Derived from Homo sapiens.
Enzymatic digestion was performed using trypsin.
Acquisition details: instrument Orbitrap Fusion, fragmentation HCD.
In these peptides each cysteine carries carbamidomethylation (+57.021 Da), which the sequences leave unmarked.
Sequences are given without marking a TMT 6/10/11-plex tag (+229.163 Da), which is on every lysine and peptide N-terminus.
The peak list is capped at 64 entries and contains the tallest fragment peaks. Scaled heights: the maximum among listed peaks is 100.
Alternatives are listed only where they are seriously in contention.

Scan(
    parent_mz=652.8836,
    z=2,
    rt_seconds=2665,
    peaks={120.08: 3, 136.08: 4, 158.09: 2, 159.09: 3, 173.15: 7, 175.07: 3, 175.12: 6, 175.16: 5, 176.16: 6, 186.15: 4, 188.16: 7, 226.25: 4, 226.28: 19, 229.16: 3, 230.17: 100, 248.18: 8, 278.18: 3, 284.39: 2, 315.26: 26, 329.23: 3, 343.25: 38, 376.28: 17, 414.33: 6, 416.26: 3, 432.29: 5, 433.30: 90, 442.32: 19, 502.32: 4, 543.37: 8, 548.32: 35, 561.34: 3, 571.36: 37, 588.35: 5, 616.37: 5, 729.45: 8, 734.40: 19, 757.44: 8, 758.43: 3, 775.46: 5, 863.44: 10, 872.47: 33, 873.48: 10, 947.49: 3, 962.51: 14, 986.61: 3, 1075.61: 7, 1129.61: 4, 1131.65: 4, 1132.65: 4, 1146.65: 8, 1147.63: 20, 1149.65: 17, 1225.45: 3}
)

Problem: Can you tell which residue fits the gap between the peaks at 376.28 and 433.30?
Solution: The gap is 57.02, which matches glycine (G), residue mass 57.02.

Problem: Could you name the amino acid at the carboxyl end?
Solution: Lysine, i.e. K.

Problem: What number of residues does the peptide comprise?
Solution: It contains 7 residues.

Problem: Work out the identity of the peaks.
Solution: y1 = 376.28; y2 = 433.30; y3 = 548.32; y4 = 734.40; y5 = 863.44; y6 = 962.51; b1 = 343.25; b2 = 442.32; b3 = 571.36; b4 = 757.44; b5 = 872.47; y2-NH3 = 416.26; a1 = 315.26; a2 = 414.33; a3 = 543.37; a4 = 729.45; W immonium = 159.09; tag ion = 230.17

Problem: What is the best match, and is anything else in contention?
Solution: IVEWN[+0.9840]GK
Estimated confidence: near certain, 99%

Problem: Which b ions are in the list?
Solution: b1, b2, b3, b4 and b5.

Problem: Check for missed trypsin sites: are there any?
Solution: No missed cleavages.

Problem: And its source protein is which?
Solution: Lysosome membrane protein 2 (SCARB2, Q14108), residues 228 to 234.

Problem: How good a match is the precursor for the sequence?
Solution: The calculated m/z is 652.8844, so the error is -1.2 ppm.